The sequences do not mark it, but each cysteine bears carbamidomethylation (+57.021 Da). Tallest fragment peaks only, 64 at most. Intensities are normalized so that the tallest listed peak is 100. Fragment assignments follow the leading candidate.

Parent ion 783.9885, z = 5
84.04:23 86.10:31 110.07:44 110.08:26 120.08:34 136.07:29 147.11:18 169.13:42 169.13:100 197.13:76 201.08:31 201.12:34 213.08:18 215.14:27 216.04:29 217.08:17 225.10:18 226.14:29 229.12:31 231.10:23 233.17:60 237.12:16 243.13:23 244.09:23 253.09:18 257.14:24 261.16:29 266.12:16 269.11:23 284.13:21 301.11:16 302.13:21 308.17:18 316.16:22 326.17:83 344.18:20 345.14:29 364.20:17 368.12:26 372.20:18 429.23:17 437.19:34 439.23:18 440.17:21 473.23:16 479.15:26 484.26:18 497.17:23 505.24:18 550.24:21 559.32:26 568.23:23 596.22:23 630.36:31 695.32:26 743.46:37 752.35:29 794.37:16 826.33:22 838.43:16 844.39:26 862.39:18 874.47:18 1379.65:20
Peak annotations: 147.11 y1 +K, 559.32 y5, 630.36 y6 +A, 874.47 y8 +ML, 261.16 b2 +FL, 862.39 b8, 429.23 y8-NH3++, 1379.65 y13-NH3, 844.39 b8-H2O, 233.17 a2, 84.04 Imm-E-H2O, 86.10 Imm-L/I, 120.08 Imm-F
Putative peptide: FLAETDQGPVPVEITEVEDDHVVVDGNHMLAGQNLK (about even)
Precursor neutral mass: 3914.906 Da

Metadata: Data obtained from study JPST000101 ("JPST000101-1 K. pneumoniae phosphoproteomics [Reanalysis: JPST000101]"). Material from Klebsiella pneumoniae was analysed. Phosphoproteomics of bacteria using a phosphopeptide enrichment protocol designed to identify over 1000 phosphopeptides from a single bacterial sample, used to define serine/threonine phosphorylation motifs. Sample conditions: extract: phosphopeptide enrichment. The proteins had been digested by trypsin. These spectra were measured on TripleTOF 5600.